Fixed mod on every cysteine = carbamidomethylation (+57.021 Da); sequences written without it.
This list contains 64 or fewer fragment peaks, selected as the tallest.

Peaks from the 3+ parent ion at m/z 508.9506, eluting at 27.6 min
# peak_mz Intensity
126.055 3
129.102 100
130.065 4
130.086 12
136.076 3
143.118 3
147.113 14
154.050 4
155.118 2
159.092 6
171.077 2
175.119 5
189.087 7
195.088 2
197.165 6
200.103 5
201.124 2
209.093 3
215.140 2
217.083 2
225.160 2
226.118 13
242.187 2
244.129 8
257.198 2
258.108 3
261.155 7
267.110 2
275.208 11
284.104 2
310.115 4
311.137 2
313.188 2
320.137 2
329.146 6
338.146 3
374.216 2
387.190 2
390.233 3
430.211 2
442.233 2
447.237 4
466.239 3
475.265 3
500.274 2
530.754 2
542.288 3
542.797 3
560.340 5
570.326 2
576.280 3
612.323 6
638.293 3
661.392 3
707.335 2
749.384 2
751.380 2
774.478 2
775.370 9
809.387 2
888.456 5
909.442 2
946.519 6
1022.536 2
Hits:
* IKAEHGDLTGIDKK: near certain, 99%
PTMs: none
Formula: C66H113N19O22
Theoretical neutral mass: 1523.8308 Da
Precursor error: -0.5 ppm
Matched intensity: 49%
Bond coverage: 10 of 13
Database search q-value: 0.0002
Protein match: Phospholipid/glycerol acyltransferase domain-containing protein (TDE_2222, Q73KJ6)
Protein positions: 257-270
Organism: Treponema denticola
Marked peaks: 129.102 is y(1)-H2O | 130.086 is y(1)-NH3 | 147.113 is y(1) | 225.160 is b(2)-NH3 | 242.187 is b(2) | 257.198 is y(2)-H2O | 275.208 is y(2) | 390.233 is y(3) | 542.288 is y(10)^2+ | 560.340 is y(5) | 661.392 is y(6) | 751.380 is b(7) | 774.478 is y(7) | 946.519 is y(9) | 1022.536 is b(10)

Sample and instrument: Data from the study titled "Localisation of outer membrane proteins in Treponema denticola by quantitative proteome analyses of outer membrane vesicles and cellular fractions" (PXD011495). The sample was prepared from Treponema denticola ATCC 35405. Digestion: trypsin. These spectra were measured on Q Exactive.